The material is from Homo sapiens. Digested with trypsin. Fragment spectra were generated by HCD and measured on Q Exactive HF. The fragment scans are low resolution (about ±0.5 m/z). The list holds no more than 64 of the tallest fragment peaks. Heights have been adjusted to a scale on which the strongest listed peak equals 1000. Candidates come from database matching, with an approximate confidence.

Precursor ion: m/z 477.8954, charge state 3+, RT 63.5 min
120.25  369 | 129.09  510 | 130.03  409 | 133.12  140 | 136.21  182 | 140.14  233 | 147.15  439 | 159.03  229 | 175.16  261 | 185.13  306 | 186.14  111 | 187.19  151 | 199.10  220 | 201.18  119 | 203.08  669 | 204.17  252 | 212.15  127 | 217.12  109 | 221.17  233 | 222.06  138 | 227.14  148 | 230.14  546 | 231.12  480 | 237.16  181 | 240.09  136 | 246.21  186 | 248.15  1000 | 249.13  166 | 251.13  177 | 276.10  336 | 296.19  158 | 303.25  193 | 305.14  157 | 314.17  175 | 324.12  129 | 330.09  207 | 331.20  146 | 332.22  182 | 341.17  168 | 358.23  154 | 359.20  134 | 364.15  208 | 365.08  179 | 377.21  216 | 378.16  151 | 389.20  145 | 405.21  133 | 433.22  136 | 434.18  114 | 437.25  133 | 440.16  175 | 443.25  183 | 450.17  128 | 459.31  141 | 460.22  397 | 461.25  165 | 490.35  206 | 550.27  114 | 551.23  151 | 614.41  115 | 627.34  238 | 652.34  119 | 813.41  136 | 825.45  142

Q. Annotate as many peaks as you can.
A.
* 129.09 = y1-H2O
* 147.15 = y1
* 159.03 = immonium W
* 203.08 = a2
* 246.21 = y2
* 314.17 = y5^2+
* 377.21 = y3
* 490.35 = y4
* 627.34 = y5
* 813.41 = y6

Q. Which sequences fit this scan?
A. TEC[Carbamidomethyl]DLWHLMVK (secure)

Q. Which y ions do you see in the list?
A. y1, y2, y3, y4, y5 and y6.